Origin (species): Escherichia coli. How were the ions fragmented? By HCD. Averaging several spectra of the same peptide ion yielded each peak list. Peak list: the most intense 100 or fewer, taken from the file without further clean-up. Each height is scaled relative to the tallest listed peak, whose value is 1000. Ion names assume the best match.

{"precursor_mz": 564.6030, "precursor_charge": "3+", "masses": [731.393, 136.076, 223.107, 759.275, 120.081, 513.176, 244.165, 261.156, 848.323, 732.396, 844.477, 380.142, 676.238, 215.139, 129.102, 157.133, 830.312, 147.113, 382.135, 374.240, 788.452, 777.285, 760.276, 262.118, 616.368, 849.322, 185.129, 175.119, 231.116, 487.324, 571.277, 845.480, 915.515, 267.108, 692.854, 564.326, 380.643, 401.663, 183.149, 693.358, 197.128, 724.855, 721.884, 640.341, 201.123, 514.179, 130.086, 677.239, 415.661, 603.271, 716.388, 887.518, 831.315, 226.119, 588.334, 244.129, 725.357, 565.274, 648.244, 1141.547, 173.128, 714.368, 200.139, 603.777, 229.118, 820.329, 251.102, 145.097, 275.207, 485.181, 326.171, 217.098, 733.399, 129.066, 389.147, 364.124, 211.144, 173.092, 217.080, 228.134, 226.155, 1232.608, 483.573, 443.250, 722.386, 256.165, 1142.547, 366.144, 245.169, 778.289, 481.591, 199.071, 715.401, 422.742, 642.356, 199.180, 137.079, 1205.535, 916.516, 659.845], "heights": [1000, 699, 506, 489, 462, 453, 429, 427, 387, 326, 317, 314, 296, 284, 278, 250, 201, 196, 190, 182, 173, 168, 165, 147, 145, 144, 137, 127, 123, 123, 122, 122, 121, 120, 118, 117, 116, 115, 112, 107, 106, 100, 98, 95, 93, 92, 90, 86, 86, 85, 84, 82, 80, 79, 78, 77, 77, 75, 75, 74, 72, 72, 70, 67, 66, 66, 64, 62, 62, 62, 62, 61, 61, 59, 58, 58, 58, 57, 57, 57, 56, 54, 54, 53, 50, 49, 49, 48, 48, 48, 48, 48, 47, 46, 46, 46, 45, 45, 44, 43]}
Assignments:
  147.113 y1 +K
  261.156 y2 +N
  374.240 y3 +I
  487.324 y4 +L
  244.165 y4(2+)
  616.368 y5 +E
  731.393 y6 +N[Deamidated]
  844.477 y7 +I
  422.742 y7(2+)
  915.515 y8 +A
  267.108 b2 +HE
  382.135 b3 +D
  513.176 b4 +M
  676.238 b5 +Y
  777.285 b6 +T
  389.147 b6(2+)
  848.323 b7 +A
  129.102 y1-H2O
  130.086 y1-NH3
  244.129 y2-NH3
  714.368 y6-NH3
  364.124 b3-H2O
  759.275 b6-H2O
  380.142 b6-H2O(2+)
  830.312 b7-H2O
  415.661 b7-H2O(2+)
  485.181 a4
  648.244 a5
  820.329 a7
  145.097 int. TA-CO
  157.133 int. AI-CO
  173.092 int. TA
  185.129 int. AI
  200.139 int. IN-CO
  201.123 int. IN[Deamidated]-CO
  228.134 int. IN
  229.118 int. IN[Deamidated]
  136.076 immonium Y
  137.079 immonium Y+i
  380.643 b6-H2O(2+)+i
  514.179 b4+i
  677.239 b5+i
  732.396 y6+i
  733.399 y6+2i
  760.276 b6-H2O+i
  778.289 b6+i
  831.315 b7-H2O+i
  845.480 y7+i
  849.322 b7+i
  916.516 y8+i
Sequence: HEDMYTAIN[Deamidated]ELINK 99%
Mods: deamidation on N9
Chemical formula: C73H114N18O26S
Intensity explained: 66%
Backbone bonds with an ion: 12 of 13
Source protein: Ribosome-associated inhibitor A (raiA, P0AD49)
Residues: 67-80
Organism: Escherichia coli
Order not fixed by the main ion series: H1-E2